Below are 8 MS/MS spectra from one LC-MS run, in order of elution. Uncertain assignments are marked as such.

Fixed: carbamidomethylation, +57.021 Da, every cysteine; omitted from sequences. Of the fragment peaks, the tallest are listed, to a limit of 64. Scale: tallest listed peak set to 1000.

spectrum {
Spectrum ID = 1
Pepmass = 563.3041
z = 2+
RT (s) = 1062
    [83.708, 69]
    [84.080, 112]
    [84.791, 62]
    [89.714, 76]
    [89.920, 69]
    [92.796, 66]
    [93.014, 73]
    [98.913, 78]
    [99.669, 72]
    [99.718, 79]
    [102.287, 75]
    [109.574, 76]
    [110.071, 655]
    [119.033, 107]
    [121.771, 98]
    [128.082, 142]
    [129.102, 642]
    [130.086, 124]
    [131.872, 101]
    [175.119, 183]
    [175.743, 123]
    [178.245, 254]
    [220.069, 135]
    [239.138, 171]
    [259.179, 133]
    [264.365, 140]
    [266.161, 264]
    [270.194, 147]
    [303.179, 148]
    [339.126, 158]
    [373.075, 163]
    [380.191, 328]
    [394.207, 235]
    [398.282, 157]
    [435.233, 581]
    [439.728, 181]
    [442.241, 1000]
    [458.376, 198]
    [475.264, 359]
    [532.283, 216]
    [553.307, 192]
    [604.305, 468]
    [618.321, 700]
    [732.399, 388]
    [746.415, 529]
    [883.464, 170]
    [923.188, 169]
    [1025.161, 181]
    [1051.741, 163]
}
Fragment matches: 175.12 [y1+], 303.18 [y3+], 475.26 [y5+], 618.32 [y6+], 746.42 [y7+], 883.46 [y8+], 442.24 [y8++], 380.19 [b3+], 84.08 [imm K-NH3], 110.07 [imm H]
Proposed peptide: LEHKE[Methyl]TAAGR (prob. 75%); LE[Methyl]HKETAAGR (prob. 10%)
Measured neutral mass: 1124.594 Da

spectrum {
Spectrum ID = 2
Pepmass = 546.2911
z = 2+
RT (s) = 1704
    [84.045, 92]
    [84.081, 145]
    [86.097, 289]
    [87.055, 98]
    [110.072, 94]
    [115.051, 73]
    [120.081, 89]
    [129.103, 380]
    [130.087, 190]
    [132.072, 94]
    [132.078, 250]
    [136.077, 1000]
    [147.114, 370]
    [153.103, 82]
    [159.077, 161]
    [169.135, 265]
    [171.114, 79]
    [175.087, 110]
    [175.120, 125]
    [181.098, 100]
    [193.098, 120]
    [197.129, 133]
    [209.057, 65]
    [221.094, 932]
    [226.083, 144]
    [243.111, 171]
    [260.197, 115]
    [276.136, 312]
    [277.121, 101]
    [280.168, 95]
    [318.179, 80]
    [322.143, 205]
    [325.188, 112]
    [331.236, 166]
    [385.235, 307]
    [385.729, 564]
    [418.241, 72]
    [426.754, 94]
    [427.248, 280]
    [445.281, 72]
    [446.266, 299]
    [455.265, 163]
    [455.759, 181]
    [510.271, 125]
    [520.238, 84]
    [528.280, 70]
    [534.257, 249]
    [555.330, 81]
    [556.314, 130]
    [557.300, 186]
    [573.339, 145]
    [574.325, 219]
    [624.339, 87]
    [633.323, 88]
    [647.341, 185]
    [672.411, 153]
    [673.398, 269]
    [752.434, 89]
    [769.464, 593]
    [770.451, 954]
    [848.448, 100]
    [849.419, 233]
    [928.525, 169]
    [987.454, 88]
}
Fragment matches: 147.11 [y1+], 260.20 [y2+], 331.24 [y3+], 446.27 [y4+], 574.33 [y5+], 673.40 [y6+], 770.45 [y7+], 385.73 [y7++], 928.53 [y9+], 221.09 [b2+], 322.14 [b3+], 129.10 [y1-H2O+], 130.09 [y1-NH3+], 557.30 [y5-NH3+], 427.25 [y8-H2O++], 455.76 [y9-H2O++], 193.10 [a2+], 159.08 [int(GT)], 169.14 [int(PV-CO)], 197.13 [int(PV)], 325.19 [int(PVQ)], 624.34 [int(PVQN[Deamidated]AL)], 84.05 [imm Q-NH3], 84.08 [imm K-NH3], 86.10 [imm L/I], 136.08 [imm Y]
Proposed peptide: YGTPVQN[Deamidated]ALK (prob. 85%); YGTPVQ[Deamidated]NALK (prob. 10%)
Calculated mass: 1090.5659 Da; Share of listed intensity explained: 60%; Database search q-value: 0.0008; Measured neutral mass: 1090.568 Da

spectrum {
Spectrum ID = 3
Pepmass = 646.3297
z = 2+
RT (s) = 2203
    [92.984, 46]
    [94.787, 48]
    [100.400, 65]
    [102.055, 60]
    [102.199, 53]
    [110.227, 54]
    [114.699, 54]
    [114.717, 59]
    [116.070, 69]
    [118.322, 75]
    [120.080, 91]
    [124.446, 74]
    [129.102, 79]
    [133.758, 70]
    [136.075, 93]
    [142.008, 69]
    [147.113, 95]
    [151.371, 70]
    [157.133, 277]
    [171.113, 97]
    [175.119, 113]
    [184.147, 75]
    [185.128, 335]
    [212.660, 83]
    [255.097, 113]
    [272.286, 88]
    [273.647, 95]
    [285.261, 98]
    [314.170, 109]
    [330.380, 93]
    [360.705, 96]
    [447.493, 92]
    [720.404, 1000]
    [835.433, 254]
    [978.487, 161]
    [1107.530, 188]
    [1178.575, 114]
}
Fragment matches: 175.12 [y1+], 720.40 [y6+], 360.71 [y6++], 835.43 [y7+], 978.49 [y8+], 1107.53 [y9+], 1178.58 [y10+], 185.13 [b2+], 314.17 [b3+], 157.13 [a2+], 102.06 [imm E], 120.08 [imm F]
Proposed peptide: LAEE[Methyl]DPTFTVR (prob. 90%)
Calculated mass: 1290.6456 Da; Share of listed intensity explained: 60%; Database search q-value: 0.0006; From protein: Elongation factor G (fusA, A0A0S3UJJ2); Position in protein: 433-443; Measured neutral mass: 1290.645 Da

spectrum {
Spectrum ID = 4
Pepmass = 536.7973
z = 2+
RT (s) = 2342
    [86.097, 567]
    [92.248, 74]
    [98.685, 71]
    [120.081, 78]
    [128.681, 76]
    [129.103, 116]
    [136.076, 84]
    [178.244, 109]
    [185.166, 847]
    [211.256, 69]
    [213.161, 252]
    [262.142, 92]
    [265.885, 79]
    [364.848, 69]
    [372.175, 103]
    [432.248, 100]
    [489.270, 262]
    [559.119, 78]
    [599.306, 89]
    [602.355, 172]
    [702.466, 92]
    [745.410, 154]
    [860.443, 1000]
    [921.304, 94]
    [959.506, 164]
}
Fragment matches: 262.14 [y2+], 432.25 [y4+], 489.27 [y5+], 602.36 [y6+], 745.41 [y7+], 860.44 [y8+], 959.51 [y9+], 213.16 [b2+], 129.10 [y1-H2O+], 185.17 [a2+], 86.10 [imm L/I]
Proposed peptide: LVDE[Methyl]LGGLDK (prob. 90%)
Calculated mass: 1071.5812 Da; Share of listed intensity explained: 76%; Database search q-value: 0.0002; Measured neutral mass: 1071.580 Da

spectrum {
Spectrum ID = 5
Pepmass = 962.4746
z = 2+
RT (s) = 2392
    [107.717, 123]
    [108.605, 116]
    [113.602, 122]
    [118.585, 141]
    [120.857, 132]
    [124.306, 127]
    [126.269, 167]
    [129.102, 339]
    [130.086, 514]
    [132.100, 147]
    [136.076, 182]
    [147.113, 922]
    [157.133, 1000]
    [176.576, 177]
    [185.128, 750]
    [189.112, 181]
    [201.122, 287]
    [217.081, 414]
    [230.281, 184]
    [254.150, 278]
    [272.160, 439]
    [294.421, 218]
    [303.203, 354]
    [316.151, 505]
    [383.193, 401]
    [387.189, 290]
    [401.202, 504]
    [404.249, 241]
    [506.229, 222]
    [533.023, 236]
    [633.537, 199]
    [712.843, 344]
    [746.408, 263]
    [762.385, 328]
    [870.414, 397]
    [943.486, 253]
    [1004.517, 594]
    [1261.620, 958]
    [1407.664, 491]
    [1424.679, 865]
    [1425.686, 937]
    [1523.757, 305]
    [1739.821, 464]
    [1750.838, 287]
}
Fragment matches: 147.11 [y1+], 303.20 [y3+], 404.25 [y4+], 1004.52 [y8+], 1261.62 [y10+], 1424.68 [y11+], 712.84 [y11++], 1523.76 [y12+], 1739.82 [y14+], 870.41 [y14++], 185.13 [b2+], 272.16 [b3+], 401.20 [b4+], 129.10 [y1-H2O+], 130.09 [y1-NH3+], 1407.66 [y11-NH3+], 254.15 [b3-H2O+], 383.19 [b4-H2O+], 157.13 [a2+], 201.12 [int(IS)], 217.08 [int(SE)], 316.15 [int(SEV)], 387.19 [int(ETGV)], 136.08 [imm Y], 1425.69 [y11+ 13C]
Proposed peptide: AISEVYNE[Methyl]WREETGVK (prob. 85%)
Calculated mass: 1922.9374 Da; Share of listed intensity explained: 78%; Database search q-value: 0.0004; Measured neutral mass: 1922.935 Da

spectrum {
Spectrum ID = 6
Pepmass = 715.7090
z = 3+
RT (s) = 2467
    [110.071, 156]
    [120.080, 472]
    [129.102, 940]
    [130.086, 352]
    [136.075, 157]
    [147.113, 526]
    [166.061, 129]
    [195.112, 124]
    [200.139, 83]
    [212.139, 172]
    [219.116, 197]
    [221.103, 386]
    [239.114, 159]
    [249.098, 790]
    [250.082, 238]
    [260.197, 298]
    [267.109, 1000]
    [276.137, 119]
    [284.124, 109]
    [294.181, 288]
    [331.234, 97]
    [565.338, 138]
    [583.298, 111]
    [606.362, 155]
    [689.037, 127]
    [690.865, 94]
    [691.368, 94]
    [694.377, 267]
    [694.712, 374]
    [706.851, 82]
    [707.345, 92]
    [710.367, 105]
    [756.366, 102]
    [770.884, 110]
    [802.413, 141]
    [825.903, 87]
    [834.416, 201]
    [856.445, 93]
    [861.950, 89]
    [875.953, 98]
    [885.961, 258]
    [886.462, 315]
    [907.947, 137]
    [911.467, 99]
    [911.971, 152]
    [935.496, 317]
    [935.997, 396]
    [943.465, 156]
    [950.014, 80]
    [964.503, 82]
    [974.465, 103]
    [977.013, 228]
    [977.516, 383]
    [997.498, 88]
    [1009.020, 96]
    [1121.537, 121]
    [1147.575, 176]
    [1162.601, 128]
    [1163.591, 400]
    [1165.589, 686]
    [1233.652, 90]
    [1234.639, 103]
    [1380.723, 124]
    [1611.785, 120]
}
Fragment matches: 147.11 [y1+], 260.20 [y2+], 331.23 [y3+], 606.36 [y5+], 1233.65 [y11+], 1380.72 [y12+], 690.87 [y12++], 1009.02 [y17++], 834.42 [b14++], 907.95 [b15++], 943.47 [b16++], 129.10 [y1-H2O+], 130.09 [y1-NH3+], 825.90 [b14-NH3++], 120.08 [imm F], 691.37 [y12++ 13C]
Proposed peptide: KM[Dioxidation]VFNIFGADRIDQFAIK (prob. 35%)
Measured neutral mass: 2144.105 Da

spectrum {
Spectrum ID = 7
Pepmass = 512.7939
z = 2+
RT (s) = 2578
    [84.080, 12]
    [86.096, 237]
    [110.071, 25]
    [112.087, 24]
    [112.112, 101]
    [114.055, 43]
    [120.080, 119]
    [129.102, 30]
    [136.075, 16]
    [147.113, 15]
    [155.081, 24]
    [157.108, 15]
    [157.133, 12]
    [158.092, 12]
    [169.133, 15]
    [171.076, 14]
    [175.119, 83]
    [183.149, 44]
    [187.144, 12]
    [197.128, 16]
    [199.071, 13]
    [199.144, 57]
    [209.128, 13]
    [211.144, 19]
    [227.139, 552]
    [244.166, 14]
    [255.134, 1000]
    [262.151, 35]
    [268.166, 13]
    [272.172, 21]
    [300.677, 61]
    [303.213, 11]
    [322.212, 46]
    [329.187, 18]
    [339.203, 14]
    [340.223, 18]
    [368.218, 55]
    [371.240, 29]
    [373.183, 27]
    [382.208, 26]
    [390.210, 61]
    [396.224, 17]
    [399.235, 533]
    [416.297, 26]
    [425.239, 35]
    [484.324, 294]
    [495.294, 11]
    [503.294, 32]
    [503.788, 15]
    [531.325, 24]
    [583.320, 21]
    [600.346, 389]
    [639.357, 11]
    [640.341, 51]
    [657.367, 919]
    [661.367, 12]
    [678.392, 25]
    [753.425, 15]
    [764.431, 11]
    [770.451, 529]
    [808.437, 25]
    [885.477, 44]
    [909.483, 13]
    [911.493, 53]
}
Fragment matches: 175.12 [y1+], 262.15 [y2+], 390.21 [y3+], 503.29 [y4+], 600.35 [y5+], 300.68 [y5++], 657.37 [y6+], 329.19 [y6++], 770.45 [y7+], 885.48 [y8+], 255.13 [b2+], 368.22 [b3+], 425.24 [b4+], 157.11 [y1-H2O+], 158.09 [y1-NH3+], 373.18 [y3-NH3+], 583.32 [y5-NH3+], 639.36 [y6-H2O+], 640.34 [y6-NH3+], 753.43 [y7-NH3+], 112.11 [a1+], 227.14 [a2+], 340.22 [a3+], 503.79 [precursor-H2O++], 155.08 [int(GP)], 183.15 [int(PI-CO)], 211.14 [int(PI)], 268.17 [int(IGP)], 339.20 [int(PIQ)], 396.22 [int(GPIQ)], 86.10 [imm L/I], 112.09 [imm R-NH3]
Proposed peptide: [Delta:H(2)C(2)]-LDIGPIQSR (prob. 85%)
Calculated mass: 1023.5713 Da; Share of listed intensity explained: 74%; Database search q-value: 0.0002; From protein: Uncharacterized protein (CUB97_05670, A0A2M8M971); Position in protein: 257-265; Measured neutral mass: 1023.573 Da

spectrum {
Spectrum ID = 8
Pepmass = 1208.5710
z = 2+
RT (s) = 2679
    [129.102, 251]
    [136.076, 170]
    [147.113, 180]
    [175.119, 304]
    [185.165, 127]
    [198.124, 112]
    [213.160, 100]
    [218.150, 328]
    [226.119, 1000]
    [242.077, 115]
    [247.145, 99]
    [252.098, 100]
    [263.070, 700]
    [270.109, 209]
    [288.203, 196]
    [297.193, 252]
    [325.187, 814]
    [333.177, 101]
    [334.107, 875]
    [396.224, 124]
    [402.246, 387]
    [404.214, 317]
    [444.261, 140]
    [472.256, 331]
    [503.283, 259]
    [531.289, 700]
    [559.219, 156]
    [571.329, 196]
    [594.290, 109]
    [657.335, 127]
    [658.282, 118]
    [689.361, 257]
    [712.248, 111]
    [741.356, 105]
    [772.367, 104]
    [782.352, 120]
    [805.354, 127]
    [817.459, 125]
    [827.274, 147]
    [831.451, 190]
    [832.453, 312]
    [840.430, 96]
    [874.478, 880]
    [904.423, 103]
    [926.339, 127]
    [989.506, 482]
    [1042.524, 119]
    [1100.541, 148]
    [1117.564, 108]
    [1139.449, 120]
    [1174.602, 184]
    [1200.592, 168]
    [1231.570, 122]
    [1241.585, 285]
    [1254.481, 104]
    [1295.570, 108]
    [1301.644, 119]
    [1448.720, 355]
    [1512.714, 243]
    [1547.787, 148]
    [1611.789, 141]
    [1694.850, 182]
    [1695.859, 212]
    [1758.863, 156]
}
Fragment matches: 147.11 [y1+], 218.15 [y2+], 333.18 [y3+], 404.21 [y4+], 503.28 [y5+], 689.36 [y6+], 817.46 [y7+], 874.48 [y8+], 989.51 [y9+], 1117.56 [y10+], 129.10 [y1-H2O+], 1100.54 [y10-NH3+], 1231.57 [y11-NH3+]
Proposed peptide: MDAPQEFVFTMQN[Deamidated]GKWVADAK isolated at M+2 (prob. 90%)
Calculated mass: 2413.1083 Da; Share of listed intensity explained: 23%; From protein: Lipoprotein (D2S45_12475, A0A3R7XX17); Position in protein: 74-94; Measured neutral mass: 2415.127 Da (M+2 peak)

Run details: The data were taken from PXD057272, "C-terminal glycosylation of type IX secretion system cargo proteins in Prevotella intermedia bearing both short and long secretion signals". The biological material was derived from Prevotella intermedia ATCC 25611 = DSM 20706. Conditions of this sample: strain: ATCC 25611; medium: brain-heart infusion and tryptic soy broth with hemin, vitamin K and cysteine; time: 24 h growth. Enzyme used for proteolysis: trypsin. The spectra were recorded on Orbitrap Fusion Lumos.